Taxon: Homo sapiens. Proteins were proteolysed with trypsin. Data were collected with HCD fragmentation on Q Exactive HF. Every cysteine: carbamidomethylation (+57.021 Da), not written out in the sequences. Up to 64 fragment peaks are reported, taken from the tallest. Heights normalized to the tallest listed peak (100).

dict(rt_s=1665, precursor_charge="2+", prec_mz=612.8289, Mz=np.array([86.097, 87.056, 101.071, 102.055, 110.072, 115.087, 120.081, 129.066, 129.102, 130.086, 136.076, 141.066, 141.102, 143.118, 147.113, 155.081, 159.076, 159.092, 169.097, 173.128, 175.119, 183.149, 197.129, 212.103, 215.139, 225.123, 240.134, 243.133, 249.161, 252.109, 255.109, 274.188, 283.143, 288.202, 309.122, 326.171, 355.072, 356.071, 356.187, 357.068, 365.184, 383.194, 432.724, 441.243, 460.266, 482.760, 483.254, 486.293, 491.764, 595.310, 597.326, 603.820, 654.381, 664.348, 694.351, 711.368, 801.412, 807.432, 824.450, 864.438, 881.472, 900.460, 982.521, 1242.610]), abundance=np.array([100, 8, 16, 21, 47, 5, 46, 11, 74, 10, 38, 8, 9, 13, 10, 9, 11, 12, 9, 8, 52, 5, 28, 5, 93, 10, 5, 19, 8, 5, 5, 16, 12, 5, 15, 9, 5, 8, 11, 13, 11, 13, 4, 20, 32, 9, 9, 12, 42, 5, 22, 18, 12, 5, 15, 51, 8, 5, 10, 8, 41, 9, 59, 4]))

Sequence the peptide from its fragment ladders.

Neutral mass 1223.643 Da (precursor m/z 612.8289, 2+).

y-ion ladder, read starting at the C-terminus, from H2O plus a proton (19.018):
y1 175.119: +156.101 = R
y2 274.188: +99.069 = V
y3 460.266: +186.078 = W
y4 597.326: +137.060 = H
y5 711.368: +114.042 = N
y6 824.450: +113.082 = L/I
y7 881.472: +57.022 = G
y8 982.521: +101.049 = T
Subtracting the last y ion from MH+: 242.13 = possibly E + L/I, or K + N

The steps fix [242.13 Da]TGLNHWVR, where a mass stands for residues that they leave open. Each L may be isoleucine.

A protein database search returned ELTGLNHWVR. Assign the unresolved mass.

- EL: calculated 242.127, observed 242.13
Total: 1223.641 Da calculated, 1223.643 Da from the precursor.

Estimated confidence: 0.99
Assigned peaks:
86.097 → immonium L/I
87.056 → immonium N
102.055 → a1
110.072 → immonium H
141.066 → internal TG-H2O
159.076 → internal TG
159.092 → immonium W
175.119 → y1
215.139 → a2
225.123 → b2-H2O
243.133 → b2
252.109 → internal NH
274.188 → y2
326.171 → b3-H2O
356.187 → y5++
383.194 → b7++
432.724 → y7-NH3++
441.243 → y7++
460.266 → y3
482.760 → y8-H2O++
483.254 → y8-NH3++
491.764 → y8++
597.326 → y4
603.820 → p-H2O++
711.368 → y5
807.432 → y6-NH3
824.450 → y6
864.438 → y7-NH3
881.472 → y7
982.521 → y8